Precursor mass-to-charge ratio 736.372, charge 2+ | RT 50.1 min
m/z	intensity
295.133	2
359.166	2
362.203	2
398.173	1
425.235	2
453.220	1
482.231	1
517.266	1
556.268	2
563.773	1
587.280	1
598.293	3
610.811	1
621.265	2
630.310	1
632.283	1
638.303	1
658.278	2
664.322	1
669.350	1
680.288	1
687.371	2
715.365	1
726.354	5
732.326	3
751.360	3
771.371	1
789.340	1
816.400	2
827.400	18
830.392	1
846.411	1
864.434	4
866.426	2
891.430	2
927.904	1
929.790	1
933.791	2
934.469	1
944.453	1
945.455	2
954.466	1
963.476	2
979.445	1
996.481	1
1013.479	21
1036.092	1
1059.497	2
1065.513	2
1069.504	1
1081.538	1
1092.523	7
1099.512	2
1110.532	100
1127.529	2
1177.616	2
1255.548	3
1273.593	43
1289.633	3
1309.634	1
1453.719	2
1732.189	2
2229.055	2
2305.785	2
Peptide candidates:
1) VVYPWTQRFFE [0.99]
Mods: none; Intensity explained: 70%; Backbone bonds with an ion: 7 of 10; Observed mass: 1470.729 Da
Annotated peaks: 598.29 y4, 726.35 y5, 827.40 y6, 1013.48 y7, 1110.53 y8, 1273.59 y9, 362.20 b3, 1177.62 b9, 1092.52 y8-H2O, 669.35 internal-PWTQR, 816.40 internal-PWTQRF

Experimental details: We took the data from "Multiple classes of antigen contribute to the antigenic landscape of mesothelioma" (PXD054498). The sample analysed here came from Homo sapiens. Sample details: material: pleural effusion cells; clinical group: epithelioid malignant pleural mesothelioma; extract: HLA class I peptides (W6/32 immunoprecipitation). Was there a digestion step? No, the peptides were measured without protease treatment. Instrument of acquisition: Bruker Daltonics timsTOF series.